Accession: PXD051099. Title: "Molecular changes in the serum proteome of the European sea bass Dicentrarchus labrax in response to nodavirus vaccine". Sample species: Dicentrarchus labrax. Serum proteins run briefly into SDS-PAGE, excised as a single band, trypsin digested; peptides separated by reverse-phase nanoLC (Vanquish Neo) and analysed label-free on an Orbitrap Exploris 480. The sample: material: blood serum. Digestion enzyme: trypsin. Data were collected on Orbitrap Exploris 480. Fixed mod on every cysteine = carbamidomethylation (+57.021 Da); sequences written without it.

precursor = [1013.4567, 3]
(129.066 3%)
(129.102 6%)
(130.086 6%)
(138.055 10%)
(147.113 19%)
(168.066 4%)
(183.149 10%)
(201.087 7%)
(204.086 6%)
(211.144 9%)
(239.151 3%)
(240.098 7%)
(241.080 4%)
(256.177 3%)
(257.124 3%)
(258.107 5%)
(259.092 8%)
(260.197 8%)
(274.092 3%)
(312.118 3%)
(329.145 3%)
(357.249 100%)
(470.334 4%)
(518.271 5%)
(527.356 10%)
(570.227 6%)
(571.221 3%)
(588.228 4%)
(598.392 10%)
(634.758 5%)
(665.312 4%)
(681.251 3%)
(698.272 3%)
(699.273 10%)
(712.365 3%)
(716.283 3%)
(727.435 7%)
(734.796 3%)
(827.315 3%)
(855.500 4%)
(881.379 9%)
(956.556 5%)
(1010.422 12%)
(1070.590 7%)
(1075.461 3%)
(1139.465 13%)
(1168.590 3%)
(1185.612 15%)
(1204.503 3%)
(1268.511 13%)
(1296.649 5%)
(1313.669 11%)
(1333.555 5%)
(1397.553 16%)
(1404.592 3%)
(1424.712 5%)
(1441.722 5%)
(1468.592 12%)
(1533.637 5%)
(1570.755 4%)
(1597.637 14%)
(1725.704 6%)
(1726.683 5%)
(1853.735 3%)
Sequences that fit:
1. VRFDM[Oxidation]SEEEEEAEQQDNTQEAGIPLK - confident
Mods: oxidation on M5
Calculated monoisotopic mass: 3037.3459 Da
Matched intensity: 87%
Backbone bonds with an ion: 21 of 25
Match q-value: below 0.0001
Taxon: Dicentrarchus labrax
Precursor neutral mass: 3037.348 Da
Residues whose order the peaks leave open: V1-R2, F3-D4, S6-E7, N17-T18
Fragment assignments:
(129.066 3%) internal AG
(129.102 6%) y1-H2O+
(130.086 6%) y1-NH3+
(138.055 10%) n/a
(147.113 19%) y1+
(168.066 4%) n/a
(183.149 10%) internal IP-CO
(201.087 7%) internal EA
(204.086 6%) n/a
(211.144 9%) internal IP
(239.151 3%) b2-NH3+
(240.098 7%) internal EQ-H2O
(241.080 4%) internal EE-H2O
(256.177 3%) b2+
(257.124 3%) internal QQ
(258.107 5%) internal EQ
(259.092 8%) internal EE
(260.197 8%) y2+
(274.092 3%) n/a
(312.118 3%) n/a
(329.145 3%) internal AEQ
(357.249 100%) y3+
(470.334 4%) y4+
(518.271 5%) b4+
(527.356 10%) y5+
(570.227 6%) n/a
(571.221 3%) n/a
(588.228 4%) n/a
(598.392 10%) y6+
(634.758 5%) b10++
(665.312 4%) b5+
(681.251 3%) n/a
(698.272 3%) n/a
(699.273 10%) b11++
(712.365 3%) y13-H2O++
(716.283 3%) n/a
(727.435 7%) y7+
(734.796 3%) b12++
(827.315 3%) n/a
(855.500 4%) y8+
(881.379 9%) b7+
(956.556 5%) n/a
(1010.422 12%) b8+
(1070.590 7%) y10+
(1075.461 3%) n/a
(1139.465 13%) b9+
(1168.590 3%) y11-NH3+
(1185.612 15%) y11+
(1204.503 3%) n/a
(1268.511 13%) b10+
(1296.649 5%) y12-NH3+
(1313.669 11%) y12+
(1333.555 5%) b11-CH4SO+
(1397.553 16%) b11+
(1404.592 3%) b12-CH4SO+
(1424.712 5%) y13-NH3+
(1441.722 5%) y13+
(1468.592 12%) b12+
(1533.637 5%) b13-CH4SO+
(1570.755 4%) y14+
(1597.637 14%) b13+
(1725.704 6%) b14+
(1726.683 5%) n/a
(1853.735 3%) b15+